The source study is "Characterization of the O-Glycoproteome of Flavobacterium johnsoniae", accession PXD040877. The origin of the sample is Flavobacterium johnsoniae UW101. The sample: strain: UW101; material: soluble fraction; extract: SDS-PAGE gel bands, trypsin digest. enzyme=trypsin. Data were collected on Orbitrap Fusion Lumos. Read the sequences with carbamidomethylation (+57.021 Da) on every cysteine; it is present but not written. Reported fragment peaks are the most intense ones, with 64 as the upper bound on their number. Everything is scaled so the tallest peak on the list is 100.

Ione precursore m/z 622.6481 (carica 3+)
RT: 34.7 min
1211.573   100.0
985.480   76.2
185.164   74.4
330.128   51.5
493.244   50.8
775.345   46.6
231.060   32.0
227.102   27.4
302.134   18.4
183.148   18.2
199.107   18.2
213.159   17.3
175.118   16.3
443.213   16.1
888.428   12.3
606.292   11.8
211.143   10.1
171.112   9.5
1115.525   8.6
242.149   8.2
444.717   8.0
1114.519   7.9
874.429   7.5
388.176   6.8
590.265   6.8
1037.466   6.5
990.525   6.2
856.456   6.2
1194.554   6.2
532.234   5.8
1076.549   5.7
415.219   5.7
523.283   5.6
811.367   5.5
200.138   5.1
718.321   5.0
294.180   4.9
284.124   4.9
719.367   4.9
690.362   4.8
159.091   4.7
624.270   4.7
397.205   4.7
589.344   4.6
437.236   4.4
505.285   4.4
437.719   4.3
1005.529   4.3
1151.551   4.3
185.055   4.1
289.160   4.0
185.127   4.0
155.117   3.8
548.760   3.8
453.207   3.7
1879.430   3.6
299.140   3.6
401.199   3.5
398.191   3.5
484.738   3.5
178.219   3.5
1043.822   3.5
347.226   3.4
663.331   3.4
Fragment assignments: 175.118 = y1, 453.207 = y3, 590.265 = y4, 718.321 = y6, 775.345 = y7, 388.176 = y7^2, 888.428 = y8, 444.717 = y8^2, 985.480 = y9, 493.244 = y9^2, 1114.519 = y10, 1211.573 = y11, 606.292 = y11^2, 213.159 = b2, 443.213 = b4, 548.760 = y10-H2O^2, 1194.554 = y11-NH3, 185.164 = a2, 415.219 = a4, 171.112 = int LG, 183.148 = int IP-CO, 199.107 = int PE-CO, 211.143 = int IP, 227.102 = int PE, 231.060 = int DD, 330.128 = int VDD, 397.205 = int EPLG, 437.236 = int IPEP, 1115.525 = y10 M+1
Peptide: LVDDVIPEPLGGAHYDR
Reliability: 99%
Competing matches: none
PTMs: none | Chemical formula: C83H128N22O27 | Intensity explained: 79% | Bonds covered: 11 of 16 | Protein match: Acetyl-coenzyme A carboxylase carboxyl transferase subunit alpha (accA, A5FNY7) | Protein positions: 259-275 | Taxon: Flavobacterium johnsoniae | Observed mass: 1864.922 Da